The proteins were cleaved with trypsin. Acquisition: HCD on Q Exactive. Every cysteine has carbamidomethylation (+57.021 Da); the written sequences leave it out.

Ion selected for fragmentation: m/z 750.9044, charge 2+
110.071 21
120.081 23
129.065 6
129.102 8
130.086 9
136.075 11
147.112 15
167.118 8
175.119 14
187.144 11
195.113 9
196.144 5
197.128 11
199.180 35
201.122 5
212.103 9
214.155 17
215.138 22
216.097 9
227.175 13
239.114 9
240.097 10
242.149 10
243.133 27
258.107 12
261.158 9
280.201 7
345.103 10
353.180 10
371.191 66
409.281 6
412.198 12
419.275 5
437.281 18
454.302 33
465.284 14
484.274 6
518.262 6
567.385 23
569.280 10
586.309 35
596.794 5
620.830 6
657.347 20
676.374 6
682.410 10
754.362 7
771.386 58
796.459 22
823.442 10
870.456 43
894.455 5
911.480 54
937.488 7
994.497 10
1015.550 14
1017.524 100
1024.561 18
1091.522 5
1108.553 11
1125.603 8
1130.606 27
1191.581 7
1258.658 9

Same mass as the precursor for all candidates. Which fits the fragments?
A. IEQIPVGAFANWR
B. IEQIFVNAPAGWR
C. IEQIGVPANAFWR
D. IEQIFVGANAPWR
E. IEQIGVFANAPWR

Result: B, IEQIFVNAPAGWR. Ion types: b and y; matched: 7 for A, 11 for B, 7 for C, 9 for D and 7 for E.

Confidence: very strong, 99%
Fragment assignments: 175.119 (y1) | 586.309 (y5) | 657.347 (y6) | 771.386 (y7) | 870.456 (y8) | 1017.524 (y9) | 1130.606 (y10) | 1258.658 (y11) | 243.133 (b2) | 371.191 (b3) | 484.274 (b4) | 569.280 (y5-NH3) | 754.362 (y7-NH3) | 353.180 (b3-H2O) | 215.138 (a2) | 129.065 (int AG) | 214.155 (int QI-CO) | 240.097 (int EQ-H2O) | 242.149 (int QI) | 258.107 (int EQ) | 261.158 (int IF) | 412.198 (int PAGW) | 518.262 (int EQIF) | 120.081 (imm F)